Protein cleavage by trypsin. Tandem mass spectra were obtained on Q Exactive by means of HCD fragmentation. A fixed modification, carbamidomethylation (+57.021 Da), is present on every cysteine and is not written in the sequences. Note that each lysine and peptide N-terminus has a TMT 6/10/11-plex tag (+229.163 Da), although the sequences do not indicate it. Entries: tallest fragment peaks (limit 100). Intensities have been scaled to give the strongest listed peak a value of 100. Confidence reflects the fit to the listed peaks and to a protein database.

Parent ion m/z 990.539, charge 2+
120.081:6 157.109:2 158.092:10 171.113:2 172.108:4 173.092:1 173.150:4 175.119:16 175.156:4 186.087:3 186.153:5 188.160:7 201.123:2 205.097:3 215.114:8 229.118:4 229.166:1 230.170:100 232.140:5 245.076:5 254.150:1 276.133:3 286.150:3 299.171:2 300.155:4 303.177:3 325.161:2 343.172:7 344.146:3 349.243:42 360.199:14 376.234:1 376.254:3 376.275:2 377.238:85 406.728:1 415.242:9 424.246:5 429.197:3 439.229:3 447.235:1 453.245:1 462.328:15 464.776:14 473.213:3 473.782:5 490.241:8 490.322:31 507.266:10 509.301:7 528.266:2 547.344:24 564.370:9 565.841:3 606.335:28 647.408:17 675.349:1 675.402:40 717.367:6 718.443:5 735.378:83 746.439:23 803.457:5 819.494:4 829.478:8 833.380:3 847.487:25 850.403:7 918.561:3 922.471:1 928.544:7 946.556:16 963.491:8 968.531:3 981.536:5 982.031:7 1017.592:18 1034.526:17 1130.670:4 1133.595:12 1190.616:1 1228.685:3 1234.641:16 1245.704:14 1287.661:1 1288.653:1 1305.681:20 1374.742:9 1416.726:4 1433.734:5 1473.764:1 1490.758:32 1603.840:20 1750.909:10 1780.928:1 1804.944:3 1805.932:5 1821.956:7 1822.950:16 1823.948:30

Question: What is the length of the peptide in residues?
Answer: 17 residues.

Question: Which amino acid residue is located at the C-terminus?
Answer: The residue is arginine (R).

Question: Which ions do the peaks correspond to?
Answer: 230.170 whole tag; 377.238 b1+; 735.378 y7+; 349.243 a1+; 675.402 b4+; 1490.758 y15+; 490.322 b2+; 606.335 y6+; 847.487 b6+; 547.344 b3+; 746.439 b5+; 1603.840 y16+; 1305.681 y13+; 1017.592 b8+; 647.408 a4+; 1034.526 y10+; 175.119 y1+; 1234.641 y12+; 946.556 b7+; 462.328 a2+; 360.199 y4+; 1245.704 b10+; 1133.595 y11+; 507.266 y5+; 158.092 y1-NH3+; 1374.742 b11+; 829.478 b6-H2O+; 963.491 y9+; 490.241 y5-NH3+; 215.114 y2-NH3+; 982.031 parent-NH3++; 343.172 y4-NH3+; 850.403 y8+; 928.544 b7-H2O+; 120.081 imm(F); 717.367 y14++; 1433.734 y14+; 232.140 y2+; 245.076 internal DE; 718.443 a5+; 981.536 parent-H2O++; 300.155 internal ALD; 1130.670 b9+; 229.118 internal LD; 819.494 a6+; 918.561 a7+; 429.197 internal ALDE; 286.150 y3-NH3+; 303.177 y3+; 833.380 y8-NH3+; 344.146 internal DEV; 186.087 internal GQ; 276.133 internal FGA; 1228.685 b10-NH3+; 205.097 internal FG; 201.123 internal TV; 157.109 y1-H2O+; 299.171 internal LGQ; 171.113 internal LG; 173.092 internal AT; 1288.653 y13-NH3+; 1287.661 y13-H2O+

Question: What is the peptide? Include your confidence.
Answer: {"FLGQATVALDEVFGAGR": "99%"}

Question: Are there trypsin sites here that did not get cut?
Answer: No, none.

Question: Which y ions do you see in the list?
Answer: y1, y2, y3, y4, y5, y6, y7, y8, y9, y10, y11, y12, y13, y14, y15 and y16.